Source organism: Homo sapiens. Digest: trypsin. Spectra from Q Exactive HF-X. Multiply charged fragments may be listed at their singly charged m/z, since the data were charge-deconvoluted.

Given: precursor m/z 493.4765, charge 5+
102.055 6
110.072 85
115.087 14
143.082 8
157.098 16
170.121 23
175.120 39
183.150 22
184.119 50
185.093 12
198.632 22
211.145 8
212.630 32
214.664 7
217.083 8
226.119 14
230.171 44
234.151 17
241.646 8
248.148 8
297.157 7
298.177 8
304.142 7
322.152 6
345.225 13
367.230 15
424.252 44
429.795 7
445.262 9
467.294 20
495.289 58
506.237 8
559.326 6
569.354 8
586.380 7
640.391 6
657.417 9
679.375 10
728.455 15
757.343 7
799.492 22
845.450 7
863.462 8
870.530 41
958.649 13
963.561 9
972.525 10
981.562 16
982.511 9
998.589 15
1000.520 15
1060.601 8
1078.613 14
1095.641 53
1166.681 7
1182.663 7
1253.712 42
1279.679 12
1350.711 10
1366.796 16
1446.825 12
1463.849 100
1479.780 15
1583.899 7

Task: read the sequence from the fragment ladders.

Since the precursor at m/z 493.4765 has charge 5+, its neutral mass is 2462.346 Da.

y series read C-terminus first; origin at water plus a proton (19.018):
y1 175.120: +156.102 = R
y ion 586.380: +411.260 = a gap, left open
y ion 657.417: +71.037 = A
y ion 728.455: +71.038 = A
y ion 799.492: +71.037 = A
y ion 870.530: +71.038 = A
y ion 998.589: +128.059 = Q
y ion 1095.641: +97.052 = P
y ion 1166.681: +71.040 = A
y ion 1253.712: +87.031 = S
y ion 1366.796: +113.084 = L/I
y ion 1463.849: +97.053 = P
What remains between the final y ion and the whole peptide (MH+)? 999.50 = a gap, left open

b series, reading in from the N-terminus, initial value a proton (1.007):
b1 367.230: +366.223 = H with the terminal +229.16
b2 424.252: +57.022 = G
b3 495.289: +71.037 = A
b5 679.375: +184.086 = perhaps P + S (order unknown)
b7 863.462: +184.087 = perhaps P + S (order unknown)
b8 1000.520: +137.058 = H

Partial sequence: (tmt)-HGA<184.086><184.087>HPLSAPQAAAA<411.260>R. L is written for L/I.

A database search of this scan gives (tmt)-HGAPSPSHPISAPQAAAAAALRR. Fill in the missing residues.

184.086 Da is PS, whose residues add up to 184.085.
184.087 Da is PS, whose residues add up to 184.085.
411.260 Da is AALR, whose residues add up to 411.259.
Calculated mass 2462.346 Da; observed 2462.346 Da.

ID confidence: 99%
Fragment annotation:
175.12	y1
586.38	y5
657.42	y6
728.46	y7
799.49	y8
870.53	y9
998.59	y10
1095.64	y11
1166.68	y12
1253.71	y13
1366.80	y14
1463.85	y15
367.23	b1
184.12	b1++
424.25	b2
212.63	b2++
495.29	b3
248.15	b3++
679.38	b5
863.46	b7
1000.52	b8
569.35	y5-NH3
640.39	y6-NH3
981.56	y10-NH3
1078.61	y11-NH3
1446.83	y15-NH3
845.45	b7-H2O
982.51	b8-H2O
1279.68	b11-H2O
1350.71	b12-H2O
467.29	a3
972.53	a8
115.09	int. AA-CO
143.08	int. AA
157.10	int. PS-CO
183.15	int. PI-CO
185.09	int. PS
211.15	int. PI
226.12	int. PQ
297.16	int. APQ
298.18	int. PIS
304.14	int. PSH-H2O
322.15	int. PSH
506.24	int. PSPSH
110.07	Imm-H
230.17	tag ion